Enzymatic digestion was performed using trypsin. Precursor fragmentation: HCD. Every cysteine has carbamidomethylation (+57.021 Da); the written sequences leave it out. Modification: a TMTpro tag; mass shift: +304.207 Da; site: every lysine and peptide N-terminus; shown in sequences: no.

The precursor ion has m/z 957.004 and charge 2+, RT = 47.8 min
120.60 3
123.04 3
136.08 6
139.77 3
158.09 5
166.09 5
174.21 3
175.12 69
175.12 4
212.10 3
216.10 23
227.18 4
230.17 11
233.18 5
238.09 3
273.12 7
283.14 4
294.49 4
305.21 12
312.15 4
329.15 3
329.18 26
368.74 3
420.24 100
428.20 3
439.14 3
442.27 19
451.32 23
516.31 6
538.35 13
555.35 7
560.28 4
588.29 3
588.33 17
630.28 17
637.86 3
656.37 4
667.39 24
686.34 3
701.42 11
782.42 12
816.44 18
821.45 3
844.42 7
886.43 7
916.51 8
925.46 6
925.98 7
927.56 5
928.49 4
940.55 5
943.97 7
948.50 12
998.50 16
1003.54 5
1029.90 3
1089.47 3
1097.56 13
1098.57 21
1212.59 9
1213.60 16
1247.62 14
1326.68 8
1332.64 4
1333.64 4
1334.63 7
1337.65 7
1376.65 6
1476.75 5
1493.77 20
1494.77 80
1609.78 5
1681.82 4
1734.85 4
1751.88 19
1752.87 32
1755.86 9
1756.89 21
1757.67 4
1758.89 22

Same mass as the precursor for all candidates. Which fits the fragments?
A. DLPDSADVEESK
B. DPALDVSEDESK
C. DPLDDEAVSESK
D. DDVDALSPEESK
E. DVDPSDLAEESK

It's B: DPALDVSEDESK. For the b and y ions, the match counts are 5 for A, 12 for B, 5 for C, 5 for D and 5 for E.

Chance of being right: 99%
Peaks accounted for: [(451.32, "y1"), (538.35, "y2"), (667.39, "y3"), (782.42, "y4"), (998.50, "y6"), (1097.56, "y7"), (1212.59, "y8"), (1493.77, "y11"), (420.24, "b1"), (588.33, "b3"), (701.42, "b4"), (816.44, "b5"), (1476.75, "y11-17"), (948.50, "parent-17(2+)"), (305.21, "intact tag")]